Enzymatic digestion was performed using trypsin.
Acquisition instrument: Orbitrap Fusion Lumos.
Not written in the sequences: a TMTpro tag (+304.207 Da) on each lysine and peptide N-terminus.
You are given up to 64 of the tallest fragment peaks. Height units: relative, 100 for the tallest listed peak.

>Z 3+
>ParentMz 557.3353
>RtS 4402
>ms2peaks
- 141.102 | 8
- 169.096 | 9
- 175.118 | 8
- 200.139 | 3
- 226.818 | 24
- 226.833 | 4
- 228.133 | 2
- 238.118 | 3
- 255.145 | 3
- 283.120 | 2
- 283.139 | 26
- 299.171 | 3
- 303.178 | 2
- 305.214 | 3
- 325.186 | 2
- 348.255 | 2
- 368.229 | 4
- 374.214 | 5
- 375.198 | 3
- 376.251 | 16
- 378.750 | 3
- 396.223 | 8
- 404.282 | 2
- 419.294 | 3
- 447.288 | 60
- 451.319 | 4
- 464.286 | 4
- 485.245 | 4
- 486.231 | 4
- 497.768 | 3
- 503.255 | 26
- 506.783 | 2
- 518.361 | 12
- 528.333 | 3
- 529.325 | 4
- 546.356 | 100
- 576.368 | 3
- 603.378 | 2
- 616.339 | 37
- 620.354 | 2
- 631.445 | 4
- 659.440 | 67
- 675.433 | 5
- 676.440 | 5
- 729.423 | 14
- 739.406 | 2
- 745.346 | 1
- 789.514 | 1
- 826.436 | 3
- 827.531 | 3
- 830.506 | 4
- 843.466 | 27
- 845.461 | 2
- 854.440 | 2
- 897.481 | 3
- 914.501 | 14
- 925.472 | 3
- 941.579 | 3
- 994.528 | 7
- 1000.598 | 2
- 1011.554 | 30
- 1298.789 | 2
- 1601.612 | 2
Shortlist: {"AAVLPANLIQ(deam)AQR": "90%", "AAVLPANLIQAQ(deam)R": "5%"}
Mods: deamidation on Q10; Chemical formula: C68[13C]7H129N19[15N]2O21; Monoisotopic mass: 1668.9847 Da; Mass error: -0.4 ppm; Matched intensity: 83%; Backbone bonds with an ion: 12 of 12; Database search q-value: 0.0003; Residues the ladder does not order: none
Labelled peaks under the best match:
141.102  int. PA-28
169.096  int. PA
175.118  y1
200.139  int. NL-28
228.133  int. NL
283.139  int. PAN
299.171  int. ANL
303.178  y2
305.214  intact tag
348.255  a1
374.214  y3
376.251  b1
396.223  int. LPAN
419.294  a2
447.288  b2
485.245  y4-18
486.231  y4-17
497.768  y9-17^2+
503.255  y4
518.361  a3
546.356  b3
616.339  y5
631.445  a4
659.440  b4
729.423  y6
826.436  y7-17
827.531  b6
843.466  y7
897.481  y8-17
914.501  y8
941.579  b7
994.528  y9-17
1011.554  y9